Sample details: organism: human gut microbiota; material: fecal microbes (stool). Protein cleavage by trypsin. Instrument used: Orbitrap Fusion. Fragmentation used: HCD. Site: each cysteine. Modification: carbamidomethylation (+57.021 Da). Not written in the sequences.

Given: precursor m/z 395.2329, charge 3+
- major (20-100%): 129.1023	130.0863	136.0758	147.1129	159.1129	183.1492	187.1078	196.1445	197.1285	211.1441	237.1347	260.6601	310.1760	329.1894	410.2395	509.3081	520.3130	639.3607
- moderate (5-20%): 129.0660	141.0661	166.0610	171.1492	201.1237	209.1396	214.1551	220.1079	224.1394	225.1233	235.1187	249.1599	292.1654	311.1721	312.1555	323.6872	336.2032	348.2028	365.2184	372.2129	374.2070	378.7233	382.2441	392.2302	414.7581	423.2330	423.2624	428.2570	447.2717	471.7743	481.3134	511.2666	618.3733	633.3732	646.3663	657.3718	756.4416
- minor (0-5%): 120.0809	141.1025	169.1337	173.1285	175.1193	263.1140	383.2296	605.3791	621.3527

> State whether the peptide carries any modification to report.
No, nothing to report.

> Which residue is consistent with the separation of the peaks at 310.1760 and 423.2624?
The spacing of 113.0864 matches leucine or isoleucine (L/I), whose residue mass is 113.0841.

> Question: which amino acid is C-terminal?
Lysine, symbol K.

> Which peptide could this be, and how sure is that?
QLSVVHPIYK
Match probability: 0.99

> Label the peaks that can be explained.
147.1129  y1
310.1760  y2
423.2624  y3
520.3130  y4
260.6601  y4 2+
657.3718  y5
329.1894  y5 2+
756.4416  y6
378.7233  y6 2+
471.7743  y8 2+
129.1023  y1-H2O
130.0863  y1-NH3
292.1654  y2-H2O
224.1394  b2-H2O
225.1233  b2-NH3
311.1721  b3-H2O
312.1555  b3-NH3
410.2395  b4-H2O
509.3081  b5-H2O
646.3663  b6-H2O
323.6872  b6-H2O 2+
372.2129  b7-H2O 2+
214.1551  a2
159.1129  int SV-CO
173.1285  int LS-CO
183.1492  int PI-CO
187.1078  int SV
201.1237  int LS
209.1396  int VH-CO
211.1441  int PI
235.1187  int HP
237.1347  int VH
336.2032  int VVH
348.2028  int HPI
374.2070  int PIY
423.2330  int SVVH
447.2717  int VHPI
511.2666  int HPIY
136.0758  imm. Y

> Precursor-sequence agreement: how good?
+0.7 ppm, based on a calculated m/z of 395.2326.

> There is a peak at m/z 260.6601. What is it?
The peak at m/z 260.6601 comes from y4 2+, that is, the last 4 residues (PIYK), charge 2+.

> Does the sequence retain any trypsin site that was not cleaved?
No missed cleavages.

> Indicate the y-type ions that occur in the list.
y1, y2, y3, y4, y5, y6 and y8.